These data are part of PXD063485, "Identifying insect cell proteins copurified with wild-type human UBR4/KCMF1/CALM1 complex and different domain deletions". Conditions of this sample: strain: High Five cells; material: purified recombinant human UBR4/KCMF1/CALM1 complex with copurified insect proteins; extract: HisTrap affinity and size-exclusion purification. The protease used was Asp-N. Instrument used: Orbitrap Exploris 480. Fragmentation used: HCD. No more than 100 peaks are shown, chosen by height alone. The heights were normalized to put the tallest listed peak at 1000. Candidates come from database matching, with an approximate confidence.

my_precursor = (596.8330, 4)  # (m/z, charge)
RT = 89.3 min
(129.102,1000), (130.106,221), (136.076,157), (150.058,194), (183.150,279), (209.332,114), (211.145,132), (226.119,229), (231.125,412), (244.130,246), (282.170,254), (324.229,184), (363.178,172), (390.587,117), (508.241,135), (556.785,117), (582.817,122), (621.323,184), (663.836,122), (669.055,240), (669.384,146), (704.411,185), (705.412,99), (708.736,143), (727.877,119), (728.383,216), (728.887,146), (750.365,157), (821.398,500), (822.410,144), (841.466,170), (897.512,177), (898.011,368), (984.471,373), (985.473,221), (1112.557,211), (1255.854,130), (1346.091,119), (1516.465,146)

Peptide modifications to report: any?
No, none to report.

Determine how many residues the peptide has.
Peptide length = 20 residues.

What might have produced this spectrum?
DKHPIIILKDVKYAELRAMM (prob. 99%)

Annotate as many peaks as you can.
136.076 Imm-Y
150.058 y1
183.150 int PI-CO
211.145 int PI
226.119 b2-H2O
244.130 b2
324.229 int PII
363.178 b3-H2O
508.241 y4
556.785 y9++
621.323 y5
663.836 y11++
704.411 b6
705.412 b6 13C
727.877 y12++
750.365 y6
821.398 y7
897.512 y15++
898.011 y15++ 13C
984.471 y8
985.473 y8 13C
1112.557 y9